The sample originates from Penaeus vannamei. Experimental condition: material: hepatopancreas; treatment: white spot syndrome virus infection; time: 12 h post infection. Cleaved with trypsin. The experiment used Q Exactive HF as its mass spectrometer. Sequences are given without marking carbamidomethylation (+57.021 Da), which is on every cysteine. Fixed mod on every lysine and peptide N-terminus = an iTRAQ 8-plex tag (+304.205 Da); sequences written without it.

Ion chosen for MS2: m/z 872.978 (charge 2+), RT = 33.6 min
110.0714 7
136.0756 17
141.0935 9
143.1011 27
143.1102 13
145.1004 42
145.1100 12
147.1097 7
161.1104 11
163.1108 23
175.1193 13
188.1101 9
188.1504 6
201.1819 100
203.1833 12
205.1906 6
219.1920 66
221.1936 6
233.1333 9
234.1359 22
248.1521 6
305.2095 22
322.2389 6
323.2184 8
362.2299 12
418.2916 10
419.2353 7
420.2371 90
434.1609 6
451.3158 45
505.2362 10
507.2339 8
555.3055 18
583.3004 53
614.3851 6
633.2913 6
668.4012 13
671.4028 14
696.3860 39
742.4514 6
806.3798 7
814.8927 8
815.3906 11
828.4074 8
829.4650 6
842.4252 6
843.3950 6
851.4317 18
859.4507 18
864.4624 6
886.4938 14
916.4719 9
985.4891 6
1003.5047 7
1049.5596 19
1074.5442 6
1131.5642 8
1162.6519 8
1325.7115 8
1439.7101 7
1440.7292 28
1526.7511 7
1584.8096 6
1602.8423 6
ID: DYIYGSAGYK (0.99)
Organism: Penaeus vannamei; Observed mass: 1743.941 Da; Termini: one end was not made by the enzyme
Assigned peaks:
110.0714 7 unknown
136.0756 17 Imm-Y
141.0935 9 unknown
143.1011 27 unknown
143.1102 13 unknown
145.1004 42 unknown
145.1100 12 unknown
147.1097 7 unknown
161.1104 11 unknown
163.1108 23 unknown
175.1193 13 unknown
188.1101 9 unknown
188.1504 6 unknown
201.1819 100 unknown
203.1833 12 unknown
205.1906 6 unknown
219.1920 66 unknown
221.1936 6 unknown
233.1333 9 unknown
234.1359 22 unknown
248.1521 6 unknown
305.2095 22 unknown
322.2389 6 unknown
323.2184 8 unknown
362.2299 12 unknown
418.2916 10 unknown
419.2353 7 unknown
420.2371 90 b(1)
434.1609 6 unknown
451.3158 45 y(1)
505.2362 10 unknown
507.2339 8 unknown
555.3055 18 a(2)
583.3004 53 b(2)
614.3851 6 y(2)
633.2913 6 unknown
668.4012 13 a(3)
671.4028 14 y(3)
696.3860 39 b(3)
742.4514 6 y(4)
806.3798 7 unknown
814.8927 8 unknown
815.3906 11 unknown
828.4074 8 unknown
829.4650 6 y(5)
842.4252 6 unknown
843.3950 6 unknown
851.4317 18 unknown
859.4507 18 b(4)
864.4624 6 precursor-NH3^2
886.4938 14 y(6)
916.4719 9 b(5)
985.4891 6 b(6)-H2O
1003.5047 7 b(6)
1049.5596 19 y(7)
1074.5442 6 b(7)
1131.5642 8 b(8)
1162.6519 8 y(8)
1325.7115 8 y(9)
1439.7101 7 unknown
1440.7292 28 unknown
1526.7511 7 unknown
1584.8096 6 unknown
1602.8423 6 unknown